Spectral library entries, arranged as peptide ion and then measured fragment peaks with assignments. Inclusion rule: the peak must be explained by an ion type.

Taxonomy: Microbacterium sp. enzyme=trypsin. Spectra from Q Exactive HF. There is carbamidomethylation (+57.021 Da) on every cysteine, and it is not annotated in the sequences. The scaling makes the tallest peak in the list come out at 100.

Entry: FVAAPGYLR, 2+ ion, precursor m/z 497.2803
70.066;22 <immonium P>
72.081;37 <immonium V>
86.097;32 <immonium L/I>
120.081;100 <immonium F>
136.076;35 <immonium Y>
175.119;22 <y1>
219.149;83 <a2>
247.144;43 <b2>
318.145;4 <internal-PGY>
318.182;19 <b3>
588.316;5 <y5-NH3>
605.341;49 <y5>
676.380;14 <y6>
747.416;76 <y7>
Reliability: 99%